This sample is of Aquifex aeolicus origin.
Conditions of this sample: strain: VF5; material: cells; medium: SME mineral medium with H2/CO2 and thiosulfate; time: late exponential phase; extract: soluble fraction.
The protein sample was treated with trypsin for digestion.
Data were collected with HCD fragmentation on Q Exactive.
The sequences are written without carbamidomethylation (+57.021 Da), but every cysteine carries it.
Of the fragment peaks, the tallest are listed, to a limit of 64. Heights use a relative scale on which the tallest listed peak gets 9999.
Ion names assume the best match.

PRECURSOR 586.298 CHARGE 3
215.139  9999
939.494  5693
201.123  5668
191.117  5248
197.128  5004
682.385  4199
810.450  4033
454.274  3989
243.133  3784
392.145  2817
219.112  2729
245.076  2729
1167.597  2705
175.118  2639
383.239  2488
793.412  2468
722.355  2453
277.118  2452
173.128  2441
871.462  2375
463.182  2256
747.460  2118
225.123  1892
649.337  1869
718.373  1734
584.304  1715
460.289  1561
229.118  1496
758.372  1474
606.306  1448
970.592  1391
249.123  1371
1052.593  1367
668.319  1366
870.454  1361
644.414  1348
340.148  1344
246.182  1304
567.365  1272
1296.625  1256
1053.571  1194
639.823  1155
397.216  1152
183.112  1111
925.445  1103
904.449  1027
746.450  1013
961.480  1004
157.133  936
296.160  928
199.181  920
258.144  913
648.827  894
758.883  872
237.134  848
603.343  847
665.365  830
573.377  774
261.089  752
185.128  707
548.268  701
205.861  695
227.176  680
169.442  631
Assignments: a2 (215.14) | y8 (939.49) | internal DI-CO (201.12) | internal AF-CO (191.12) | y6 (682.39) | y7 (810.45) | y4 (454.27) | b2 (243.13) | internal FED (392.15) | internal AF (219.11) | internal ED (245.08) | y10 (1167.60) | y3 (383.24) | y7-NH3 (793.41) | y12++ (722.36) | internal FE (277.12) | internal AFED (463.18) | b2-H2O (225.12) | y10++ (584.30) | internal DI (229.12) | internal FE-CO (249.12) | y9 (1052.59) | y2 (246.18) | y5 (567.37) | y11 (1296.63) | y11-H2O++ (639.82) | y7-NH3++ (397.22) | internal LA-CO (157.13) | b3-H2O (296.16) | y11++ (648.83) | internal HV (237.13) | y6-NH3 (665.37) | internal LA (185.13)
Likeliest peptide: ELAFEDIEQDIAHVK
Reliability: confident, 99%
Alternative assignments: -
Calculated monoisotopic mass: 1755.8679 Da | Protein match: Argininosuccinate lyase (argH, O67383) | Organism: Aquifex aeolicus | Order not shown by the fragments: E1-L2, V14-K15